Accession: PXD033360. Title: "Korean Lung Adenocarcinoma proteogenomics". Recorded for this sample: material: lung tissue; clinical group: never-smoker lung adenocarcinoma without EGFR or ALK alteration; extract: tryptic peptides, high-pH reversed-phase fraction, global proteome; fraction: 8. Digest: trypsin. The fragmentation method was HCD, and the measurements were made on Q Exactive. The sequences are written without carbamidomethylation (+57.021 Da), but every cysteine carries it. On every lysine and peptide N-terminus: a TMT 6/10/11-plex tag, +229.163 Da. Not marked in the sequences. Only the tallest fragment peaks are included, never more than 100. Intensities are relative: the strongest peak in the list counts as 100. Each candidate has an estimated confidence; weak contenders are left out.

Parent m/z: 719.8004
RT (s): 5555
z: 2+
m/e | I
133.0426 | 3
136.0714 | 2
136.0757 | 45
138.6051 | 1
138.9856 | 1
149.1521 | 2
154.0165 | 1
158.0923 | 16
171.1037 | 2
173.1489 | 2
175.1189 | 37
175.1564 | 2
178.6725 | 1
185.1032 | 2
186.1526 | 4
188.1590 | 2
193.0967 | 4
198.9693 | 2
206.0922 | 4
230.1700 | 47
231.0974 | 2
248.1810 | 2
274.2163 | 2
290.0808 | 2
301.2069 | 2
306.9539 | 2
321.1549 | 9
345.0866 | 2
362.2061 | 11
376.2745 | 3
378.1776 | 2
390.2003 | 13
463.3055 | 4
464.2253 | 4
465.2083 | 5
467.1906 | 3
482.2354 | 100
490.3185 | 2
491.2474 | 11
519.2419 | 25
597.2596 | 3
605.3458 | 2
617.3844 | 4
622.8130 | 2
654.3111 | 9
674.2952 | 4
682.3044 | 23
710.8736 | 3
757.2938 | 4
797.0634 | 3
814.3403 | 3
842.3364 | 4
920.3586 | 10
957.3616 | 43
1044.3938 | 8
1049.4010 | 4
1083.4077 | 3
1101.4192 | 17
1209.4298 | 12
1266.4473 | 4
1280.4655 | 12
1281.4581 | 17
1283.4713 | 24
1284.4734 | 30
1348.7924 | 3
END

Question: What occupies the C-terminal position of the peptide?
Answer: Arginine (R)

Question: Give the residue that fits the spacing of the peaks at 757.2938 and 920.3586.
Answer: It works out to 163.0648, which fits tyrosine (Y) (residue mass 163.0633).

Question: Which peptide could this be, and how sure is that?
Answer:
  CEYCDSGYR: confident

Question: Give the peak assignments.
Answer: 175.1189 = y1 +R, 482.2354 = y4 +SGY, 597.2596 = y5 +D, 757.2938 = y6 +C, 920.3586 = y7 +Y, 1049.4010 = y8 +E, 390.2003 = b1 +C, 519.2419 = b2 +E, 682.3044 = b3 +Y, 842.3364 = b4 +C, 957.3616 = b5 +D, 1044.3938 = b6 +S, 1101.4192 = b7 +G, 158.0923 = y1-NH3, 321.1549 = y2-NH3, 378.1776 = y3-NH3, 464.2253 = y4-H2O, 465.2083 = y4-NH3, 1083.4077 = b7-H2O, 362.2061 = a1, 491.2474 = a2, 654.3111 = a3, 814.3403 = a4, 133.0426 = imm(C(cam)), 136.0757 = imm(Y), 230.1700 = intact tag

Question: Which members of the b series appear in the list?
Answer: b1, b2, b3, b4, b5, b6 and b7.

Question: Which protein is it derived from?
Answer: Latent-transforming growth factor beta-binding protein 1 (LTBP1, Q14766), residues 981 to 989.

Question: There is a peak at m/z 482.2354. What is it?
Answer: The peak at m/z 482.2354 comes from y4, that is, the last 4 residues (SGYR), charge 1+.